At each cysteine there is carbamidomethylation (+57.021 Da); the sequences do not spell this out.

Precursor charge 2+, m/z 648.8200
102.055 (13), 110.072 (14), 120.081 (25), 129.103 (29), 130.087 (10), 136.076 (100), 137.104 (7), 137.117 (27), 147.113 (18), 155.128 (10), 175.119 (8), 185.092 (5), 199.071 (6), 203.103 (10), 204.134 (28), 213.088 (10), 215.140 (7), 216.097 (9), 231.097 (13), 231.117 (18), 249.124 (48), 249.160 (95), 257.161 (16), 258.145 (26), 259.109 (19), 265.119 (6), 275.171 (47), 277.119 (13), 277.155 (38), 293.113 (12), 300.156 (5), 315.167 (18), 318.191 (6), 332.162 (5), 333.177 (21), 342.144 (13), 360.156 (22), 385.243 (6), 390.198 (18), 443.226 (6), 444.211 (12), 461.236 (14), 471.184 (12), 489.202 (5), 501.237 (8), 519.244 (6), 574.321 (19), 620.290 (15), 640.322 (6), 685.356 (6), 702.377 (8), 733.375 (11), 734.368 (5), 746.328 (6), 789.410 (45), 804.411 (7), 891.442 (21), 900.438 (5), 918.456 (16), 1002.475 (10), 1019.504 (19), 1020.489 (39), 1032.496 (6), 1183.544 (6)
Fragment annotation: y1+ +K (147.113), y2+ +Q (275.171), y3+ +N[Deamidated] (390.198), y4+ +E (519.244), y5+ +T (620.290), y6+ +L (733.375), y7+ +A (804.411), y8+ +S (891.442), y9+ +E (1020.489), y10+ +Y (1183.544), b2+ +LY (277.155), y1-H2O+ (129.103), y1-NH3+ (130.087), y2-H2O+ (257.161), y2-NH3+ (258.145), y4-H2O+ (501.237), y9-H2O+ (1002.475), a2+ (249.160), internal TE-CO (203.103), internal TE-H2O (213.088), internal LT (215.140), internal TE (231.097), internal YE-CO (265.119), internal YE (293.113), imm E (102.055), imm Y (136.076)
Peptide candidates:
* LYESALTEN[Deamidated]QK (confidence 0.99)
Modified residues: deamidation on N9 | Mass error: +0.7 ppm | Share of listed intensity explained: 53% | Protein's organism: Homo sapiens | Measured neutral mass: 1295.625 Da | Order taken from the database: none

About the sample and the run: Sample: Homo sapiens. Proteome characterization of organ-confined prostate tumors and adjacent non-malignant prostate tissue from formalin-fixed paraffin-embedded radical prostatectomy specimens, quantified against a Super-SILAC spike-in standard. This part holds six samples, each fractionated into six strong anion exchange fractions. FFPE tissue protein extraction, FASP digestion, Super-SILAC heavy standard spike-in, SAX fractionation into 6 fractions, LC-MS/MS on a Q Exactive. Sample details: material: prostate tissue, FFPE radical prostatectomy; method: Super-SILAC spike-in standard, Q Exactive; extract: whole cell protein extract, FASP digest, SAX fractionation. Proteins were proteolysed with trypsin. Fragment ions were generated by HCD.